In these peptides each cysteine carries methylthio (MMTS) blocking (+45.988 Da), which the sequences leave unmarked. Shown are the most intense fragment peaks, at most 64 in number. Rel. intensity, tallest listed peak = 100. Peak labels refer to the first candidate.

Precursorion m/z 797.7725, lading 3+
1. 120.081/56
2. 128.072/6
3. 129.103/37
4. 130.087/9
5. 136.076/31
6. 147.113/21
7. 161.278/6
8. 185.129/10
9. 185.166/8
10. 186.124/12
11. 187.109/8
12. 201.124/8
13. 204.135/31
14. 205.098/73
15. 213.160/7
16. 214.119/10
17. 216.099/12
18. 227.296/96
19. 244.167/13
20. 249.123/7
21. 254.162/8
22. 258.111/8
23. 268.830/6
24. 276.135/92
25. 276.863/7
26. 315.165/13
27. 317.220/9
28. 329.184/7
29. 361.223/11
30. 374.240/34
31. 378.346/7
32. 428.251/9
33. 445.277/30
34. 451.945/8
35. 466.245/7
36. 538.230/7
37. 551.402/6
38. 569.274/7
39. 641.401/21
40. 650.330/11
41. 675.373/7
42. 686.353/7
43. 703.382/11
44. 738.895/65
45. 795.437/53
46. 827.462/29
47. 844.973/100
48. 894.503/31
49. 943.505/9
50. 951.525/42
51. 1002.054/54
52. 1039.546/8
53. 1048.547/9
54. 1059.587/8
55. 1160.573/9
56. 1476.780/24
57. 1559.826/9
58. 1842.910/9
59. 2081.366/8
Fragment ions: 147.113 (y1 +K), 204.135 (y2 +G), 317.220 (y3 +L), 374.240 (y4 +G), 445.277 (y5 +A), 641.401 (y7 +PV), 827.462 (y9 +GE), 1039.546 (y11 +PN[+0.9840]), 1476.780 (y15), 738.895 (y15^2), 795.437 (y16^2 +I), 844.973 (y17^2 +V), 894.503 (y18^2 +V), 951.525 (y19^2 +N), 1002.054 (y20^2 +T), 205.098 (b2 +FG), 276.135 (b3 +A), 703.382 (b7), 129.103 (y1-H2O), 130.087 (y1-NH3), 186.124 (y2-H2O), 187.109 (y2-NH3), 428.251 (y5-NH3), 686.353 (b7-NH3), 185.129 (int AL), 185.166 (int VI-CO), 213.160 (int VI), 214.119 (int NV), 216.099 (int TN), 254.162 (int PR), 315.165 (int TNV), 329.184 (int LTN), 650.330 (int PRPSPN[+0.9840]), 120.081 (imm. F)
Candidate: FGALTNVVIPRPSPN[+0.9840]GEPVAGLGK
Match probability: 95%
Lower-ranked matches: none
Modified residues: deamidation on N15; Elemental formula: C108H175N29O32; Calculated mass: 2390.2958 Da; Precursor error: -0.1 ppm; Bond coverage: 16 of 23; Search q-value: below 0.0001; Measured neutral mass: 2390.296 Da

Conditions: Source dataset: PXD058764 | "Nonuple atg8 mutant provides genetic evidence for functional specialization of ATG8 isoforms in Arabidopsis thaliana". The sample is from Arabidopsis thaliana. Recorded for this sample: strain: Col-0; material: seedlings, 7-day-old; extract: streptavidin pull-down of biotinylated proteins, on-bead trypsin digest. Peptides were generated by digestion with trypsin. Tandem mass spectra were obtained on Orbitrap Exploris 480 by means of HCD fragmentation.